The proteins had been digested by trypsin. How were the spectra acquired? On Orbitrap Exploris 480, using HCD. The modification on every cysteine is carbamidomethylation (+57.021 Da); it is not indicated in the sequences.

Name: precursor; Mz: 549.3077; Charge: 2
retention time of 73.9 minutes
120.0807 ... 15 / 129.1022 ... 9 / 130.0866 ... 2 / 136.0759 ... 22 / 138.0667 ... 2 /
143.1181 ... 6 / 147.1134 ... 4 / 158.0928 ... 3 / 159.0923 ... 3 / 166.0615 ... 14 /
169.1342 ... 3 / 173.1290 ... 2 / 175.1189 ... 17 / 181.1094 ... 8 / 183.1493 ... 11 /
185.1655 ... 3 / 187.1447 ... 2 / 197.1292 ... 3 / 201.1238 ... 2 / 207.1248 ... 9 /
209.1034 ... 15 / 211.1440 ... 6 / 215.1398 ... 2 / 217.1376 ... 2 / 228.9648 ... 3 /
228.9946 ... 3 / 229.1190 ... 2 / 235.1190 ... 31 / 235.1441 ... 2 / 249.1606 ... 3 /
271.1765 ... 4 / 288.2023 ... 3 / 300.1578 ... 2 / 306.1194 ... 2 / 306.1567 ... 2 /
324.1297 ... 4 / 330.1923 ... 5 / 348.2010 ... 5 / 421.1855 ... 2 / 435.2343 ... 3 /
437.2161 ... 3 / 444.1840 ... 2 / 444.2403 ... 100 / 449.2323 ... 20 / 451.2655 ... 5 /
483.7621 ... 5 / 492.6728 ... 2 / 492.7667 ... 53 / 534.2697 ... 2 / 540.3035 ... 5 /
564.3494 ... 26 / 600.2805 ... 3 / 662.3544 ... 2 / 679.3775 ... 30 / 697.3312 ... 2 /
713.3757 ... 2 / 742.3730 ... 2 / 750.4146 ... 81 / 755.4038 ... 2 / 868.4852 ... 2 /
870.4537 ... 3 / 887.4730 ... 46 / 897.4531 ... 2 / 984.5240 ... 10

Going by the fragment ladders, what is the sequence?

The neutral mass of the precursor (m/z 549.3077, 2+) is 1096.601 Da.

Reading from the C-terminal end, the y series starts at water plus a proton (19.018):
y1 175.1189: +156.1011 = R
y2 288.2023: +113.0834 = L/I
y3 451.2655: +163.0632 = Y
y4 564.3494: +113.0839 = L/I
y5 679.3775: +115.0281 = D
y6 750.4146: +71.0371 = A
y7 887.4730: +137.0584 = H
y8 984.5240: +97.0510 = P
From: last y ion; to: whole peptide (MH+); difference: 113.08 = L/I

b series, reading in from the N-terminus, initial value a proton (1.007):
b2 211.1440: +210.1367 = tentatively L/I + P, order unknown
b3 348.2010: +137.0570 = H
b(n) 534.2697: +186.0687 = tentatively W, or A + D, or E + G, order unknown

Record: peptide IPHADLYLR, matched; mass 1096.603 Da, calculated. The masses do not tell L from I, so that choice is not read from the ladders.

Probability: 0.99
Fragment matches: [(175.1189, "y1"), (288.2023, "y2"), (451.2655, "y3"), (564.3494, "y4"), (679.3775, "y5"), (750.4146, "y6"), (887.4730, "y7"), (444.2403, "y7++"), (984.5240, "y8"), (492.7667, "y8++"), (211.1440, "b2"), (348.2010, "b3"), (534.2697, "b5"), (158.0928, "y1-NH3"), (271.1765, "y2-NH3"), (662.3544, "y5-NH3"), (870.4537, "y7-NH3"), (435.2343, "y7-H2O++"), (483.7621, "y8-H2O++"), (330.1923, "b3-H2O"), (183.1493, "a2"), (540.3035, "parent-H2O++"), (181.1094, "int(HA-CO)"), (201.1238, "int(DL-CO)"), (207.1248, "int(PH-CO)"), (209.1034, "int(HA)"), (229.1190, "int(DL)"), (235.1190, "int(PH)"), (300.1578, "int(ADL)"), (306.1567, "int(PHA)"), (324.1297, "int(HAD)"), (421.1855, "int(PHAD)"), (437.2161, "int(HADL)"), (697.3312, "int(PHADLY)"), (136.0759, "imm Y")]